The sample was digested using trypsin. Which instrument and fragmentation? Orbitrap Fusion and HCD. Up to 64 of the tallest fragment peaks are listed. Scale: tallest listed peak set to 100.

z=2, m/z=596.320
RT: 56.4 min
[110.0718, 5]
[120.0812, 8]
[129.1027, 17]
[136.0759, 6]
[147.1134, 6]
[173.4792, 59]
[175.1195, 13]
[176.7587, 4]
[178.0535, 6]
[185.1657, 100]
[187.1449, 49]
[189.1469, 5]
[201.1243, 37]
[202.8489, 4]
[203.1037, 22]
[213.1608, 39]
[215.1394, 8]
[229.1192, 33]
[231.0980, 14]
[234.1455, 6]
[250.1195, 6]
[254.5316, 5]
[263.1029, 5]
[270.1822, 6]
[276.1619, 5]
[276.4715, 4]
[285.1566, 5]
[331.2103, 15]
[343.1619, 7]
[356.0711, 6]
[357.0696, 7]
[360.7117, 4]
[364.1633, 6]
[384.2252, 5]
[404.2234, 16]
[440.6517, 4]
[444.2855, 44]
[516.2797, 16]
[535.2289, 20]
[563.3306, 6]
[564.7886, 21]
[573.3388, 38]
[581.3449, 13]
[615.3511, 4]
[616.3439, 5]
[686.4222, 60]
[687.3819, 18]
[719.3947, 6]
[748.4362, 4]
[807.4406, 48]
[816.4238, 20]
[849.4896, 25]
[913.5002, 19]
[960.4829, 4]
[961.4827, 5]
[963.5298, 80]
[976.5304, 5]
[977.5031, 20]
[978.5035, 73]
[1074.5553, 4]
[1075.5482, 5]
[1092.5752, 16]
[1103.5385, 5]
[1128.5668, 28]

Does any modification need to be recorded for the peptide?
No modification to report.

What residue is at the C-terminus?
Arginine (R).

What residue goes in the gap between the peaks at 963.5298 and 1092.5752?
The spacing of 129.0454 matches glutamate (E), whose residue mass is 129.0426.

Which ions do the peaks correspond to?
| m/z | ion |
|---|---|
| 175.1195 | y(1) +R |
| 331.2103 | y(3) +GV |
| 573.3388 | y(5) +EI |
| 686.4222 | y(6) +L |
| 849.4896 | y(7) +Y |
| 963.5298 | y(8) +N |
| 1092.5752 | y(9) +E |
| 229.1192 | b(2) +VE |
| 343.1619 | b(3) +N |
| 1074.5553 | y(9)-H2O |
| 1075.5482 | y(9)-NH3 |
| 201.1243 | a(2) |
| 136.0759 | immonium Y |

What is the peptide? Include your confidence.
* VENYLEIGVR (99%)
Probable second peptide in the scan: VIGNPEHPLSK (2+, m/z 595.83): y(1) 147.1134, b(2) 213.1608, y(2) 234.1455, b(3) 270.1822, b(4) 384.2252, y(4) 444.2855, y(5) 581.3449, y(7) 807.4406, y(9) 978.5035